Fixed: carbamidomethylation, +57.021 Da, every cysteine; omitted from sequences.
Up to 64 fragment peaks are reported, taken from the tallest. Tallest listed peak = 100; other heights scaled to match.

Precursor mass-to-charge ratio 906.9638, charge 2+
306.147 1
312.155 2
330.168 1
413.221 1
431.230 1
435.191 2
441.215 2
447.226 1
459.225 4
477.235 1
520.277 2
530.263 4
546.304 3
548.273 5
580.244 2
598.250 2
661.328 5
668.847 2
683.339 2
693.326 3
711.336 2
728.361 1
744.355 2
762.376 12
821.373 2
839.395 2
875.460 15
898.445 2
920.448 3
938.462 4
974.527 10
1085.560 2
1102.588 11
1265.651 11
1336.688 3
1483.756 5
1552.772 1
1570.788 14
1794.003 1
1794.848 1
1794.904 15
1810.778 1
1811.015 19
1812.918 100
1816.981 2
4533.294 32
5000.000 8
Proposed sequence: EISFAYQVLTDENKR
Reliability: almost certain
Other candidates: none found
Mods: none
Molecular formula: C80H125N21O27
Calculated mass: 1811.9054 Da
Error: +4.2 ppm
Explained intensity: 71%
Backbone bonds with an ion: 10 of 14
Order not fixed by the main ion series: E1-I2, E12-R15
Assignments:
| m/z | ion |
|---|---|
| 546.304 | y4 |
| 661.328 | y5 |
| 762.376 | y6 |
| 875.460 | y7 |
| 974.527 | y8 |
| 1102.588 | y9 |
| 1265.651 | y10 |
| 1336.688 | y11 |
| 668.847 | y11 2+ |
| 1483.756 | y12 |
| 1570.788 | y13 |
| 330.168 | b3 |
| 477.235 | b4 |
| 548.273 | b5 |
| 711.336 | b6 |
| 839.395 | b7 |
| 938.462 | b8 |
| 1085.560 | y9-NH3 |
| 1552.772 | y13-H2O |
| 312.155 | b3-H2O |
| 459.225 | b4-H2O |
| 530.263 | b5-H2O |
| 693.326 | b6-H2O |
| 920.448 | b8-H2O |
| 520.277 | a5 |
| 683.339 | a6 |
| 898.445 | p-NH3 2+ |
| 1812.918 | p |
| 306.147 | SFA internal |

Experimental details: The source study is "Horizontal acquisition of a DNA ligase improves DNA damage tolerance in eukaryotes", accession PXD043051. Sample species: Adineta vaga. Sample conditions: material: whole animal soluble protein extract. Digestion: trypsin. Data acquired on timsTOF Pro.